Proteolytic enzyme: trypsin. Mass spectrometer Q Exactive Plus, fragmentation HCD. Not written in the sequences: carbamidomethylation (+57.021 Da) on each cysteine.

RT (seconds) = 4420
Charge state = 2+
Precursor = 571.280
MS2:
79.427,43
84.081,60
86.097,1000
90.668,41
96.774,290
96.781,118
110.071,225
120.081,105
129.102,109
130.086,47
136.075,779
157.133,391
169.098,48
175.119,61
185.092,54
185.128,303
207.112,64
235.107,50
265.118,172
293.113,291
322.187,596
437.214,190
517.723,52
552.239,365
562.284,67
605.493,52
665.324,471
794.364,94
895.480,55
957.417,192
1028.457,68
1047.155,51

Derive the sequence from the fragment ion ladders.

The precursor sits at m/z 571.280 with charge 2+, so the neutral mass is 1140.545 Da.

Starting from water plus a proton (19.018), the y series reads from the C-terminus:
y1 175.119: +156.101 = R
y2 322.187: +147.068 = F
y3 437.214: +115.027 = D
y4 552.239: +115.025 = a mass that would fit D
y5 665.324: +113.085 = L/I
y6 794.364: +129.040 = E
y7 957.417: +163.053 = Y
y8 1028.457: +71.040 = A
Intact peptide (MH+) less the final y ion: 113.10 = L/I

So far the sequence reads LAYEL[115.025]DFR, with masses in place of the unread parts. Mass does not tell L from I, so L stands for either.

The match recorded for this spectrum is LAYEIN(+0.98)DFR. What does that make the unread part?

- N(+0.98): calculated 115.027, observed 115.025
Peptide mass: 1140.545 Da (calculated).

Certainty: 0.99
Fragment annotation: immonium L/I (86.097); immonium F (120.081); immonium Y (136.075); a2 (157.133); y1 (175.119); b2 (185.128); int. AY-CO (207.112); int. AY (235.107); int. YE-CO (265.118); int. YE (293.113); y2 (322.187); y3 (437.214); y4 (552.239); y5 (665.324); y6 (794.364); y7 (957.417); y8 (1028.457)